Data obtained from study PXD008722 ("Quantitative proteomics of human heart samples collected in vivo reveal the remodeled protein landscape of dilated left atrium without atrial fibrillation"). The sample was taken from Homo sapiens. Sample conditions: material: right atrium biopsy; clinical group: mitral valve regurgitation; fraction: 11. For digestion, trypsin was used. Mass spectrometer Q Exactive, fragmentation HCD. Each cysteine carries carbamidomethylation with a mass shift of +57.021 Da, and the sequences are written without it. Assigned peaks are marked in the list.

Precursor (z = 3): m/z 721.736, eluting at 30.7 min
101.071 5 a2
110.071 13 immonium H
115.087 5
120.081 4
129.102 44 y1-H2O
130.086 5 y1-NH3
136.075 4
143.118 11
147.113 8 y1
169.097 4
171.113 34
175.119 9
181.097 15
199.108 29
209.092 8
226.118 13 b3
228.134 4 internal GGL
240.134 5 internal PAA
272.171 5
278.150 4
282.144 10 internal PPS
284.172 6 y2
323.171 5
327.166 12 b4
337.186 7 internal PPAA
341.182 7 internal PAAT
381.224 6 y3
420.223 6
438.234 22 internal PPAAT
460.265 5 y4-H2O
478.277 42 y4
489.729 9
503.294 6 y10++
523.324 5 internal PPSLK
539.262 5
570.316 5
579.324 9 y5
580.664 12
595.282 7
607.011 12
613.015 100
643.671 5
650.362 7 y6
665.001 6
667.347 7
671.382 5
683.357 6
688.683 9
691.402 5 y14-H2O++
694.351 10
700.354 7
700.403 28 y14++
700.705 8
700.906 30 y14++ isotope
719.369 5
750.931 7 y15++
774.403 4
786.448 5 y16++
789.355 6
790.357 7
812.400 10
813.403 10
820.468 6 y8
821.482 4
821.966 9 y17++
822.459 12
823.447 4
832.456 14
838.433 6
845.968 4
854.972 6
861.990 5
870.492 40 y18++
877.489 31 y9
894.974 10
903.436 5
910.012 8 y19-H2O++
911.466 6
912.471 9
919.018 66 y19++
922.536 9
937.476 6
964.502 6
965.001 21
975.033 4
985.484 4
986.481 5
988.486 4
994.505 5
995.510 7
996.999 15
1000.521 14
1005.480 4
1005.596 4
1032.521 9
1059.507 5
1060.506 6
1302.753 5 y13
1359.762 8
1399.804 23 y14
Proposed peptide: GAPTPPAATPPSLKGGLATPPHK [confident]
Modified residues: none
Elemental formula: C98H159N27O28
Theoretical neutral mass: 2162.1848 Da
Share of listed intensity explained: 45%
Bond coverage: 17 of 22
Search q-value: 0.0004
Source protein: Nascent polypeptide-associated complex subunit alpha, muscle-specific form (NACA, E9PAV3)
Protein's organism: Homo sapiens
Observed mass: 2162.186 Da